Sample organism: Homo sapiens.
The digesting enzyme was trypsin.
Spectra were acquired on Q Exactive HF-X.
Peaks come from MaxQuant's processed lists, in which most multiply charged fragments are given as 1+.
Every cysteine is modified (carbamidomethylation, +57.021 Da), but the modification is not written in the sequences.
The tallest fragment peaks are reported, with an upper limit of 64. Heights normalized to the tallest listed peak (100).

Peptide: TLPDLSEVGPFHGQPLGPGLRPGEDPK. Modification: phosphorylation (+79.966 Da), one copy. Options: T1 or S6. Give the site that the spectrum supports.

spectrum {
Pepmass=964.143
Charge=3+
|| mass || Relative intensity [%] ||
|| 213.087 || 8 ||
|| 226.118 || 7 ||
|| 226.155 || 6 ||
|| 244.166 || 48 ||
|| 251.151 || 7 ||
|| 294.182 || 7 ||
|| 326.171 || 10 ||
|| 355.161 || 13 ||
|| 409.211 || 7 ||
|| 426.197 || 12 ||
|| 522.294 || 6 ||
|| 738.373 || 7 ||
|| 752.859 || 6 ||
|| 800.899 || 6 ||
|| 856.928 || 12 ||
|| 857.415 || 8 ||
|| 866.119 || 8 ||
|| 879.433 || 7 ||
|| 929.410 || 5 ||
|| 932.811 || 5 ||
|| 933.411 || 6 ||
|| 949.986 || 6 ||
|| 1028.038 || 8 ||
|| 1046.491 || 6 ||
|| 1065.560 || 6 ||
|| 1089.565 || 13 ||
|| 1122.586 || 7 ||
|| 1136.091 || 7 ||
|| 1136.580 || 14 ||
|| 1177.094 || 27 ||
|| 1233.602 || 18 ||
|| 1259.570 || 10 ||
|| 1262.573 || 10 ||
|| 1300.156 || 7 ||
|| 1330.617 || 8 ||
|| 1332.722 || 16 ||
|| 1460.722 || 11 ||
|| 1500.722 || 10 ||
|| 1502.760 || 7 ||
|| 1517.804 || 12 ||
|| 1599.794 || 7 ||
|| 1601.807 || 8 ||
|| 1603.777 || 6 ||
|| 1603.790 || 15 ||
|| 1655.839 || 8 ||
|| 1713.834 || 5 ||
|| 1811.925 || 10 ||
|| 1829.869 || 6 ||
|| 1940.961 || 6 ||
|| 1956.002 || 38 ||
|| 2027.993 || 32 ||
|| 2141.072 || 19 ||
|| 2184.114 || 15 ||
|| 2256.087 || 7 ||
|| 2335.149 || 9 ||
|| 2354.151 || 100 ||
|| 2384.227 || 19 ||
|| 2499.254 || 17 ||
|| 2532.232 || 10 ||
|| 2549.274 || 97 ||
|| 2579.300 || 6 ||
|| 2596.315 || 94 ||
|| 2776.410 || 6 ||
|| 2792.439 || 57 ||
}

The peptide is T[+79.9663]LPDLSEVGPFHGQPLGPGLRPGEDPK; the site is T1. y23 at 2384.227, y24 at 2499.254 and y25 at 2596.315 will fit T1 but will not fit S6.

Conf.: almost certain, 98%
Peak identities:
2549.274  b25-H3PO4
2596.315  y25
244.166  y2
1956.002  y19
2384.227  y23
2499.254  y24
1332.722  y13
2184.114  y21
1517.804  y15
1460.722  b14-H3PO4
326.171  internal LPD
2532.232  b24
1028.038  y20^2+
213.087  internal PD
226.118  internal QP
1122.586  y11
294.182  b3-H3PO4
409.211  b4-H3PO4
2579.300  y25-NH3
522.294  b5-H3PO4
1065.560  y10
949.986  y18^2+
226.155  y2-H2O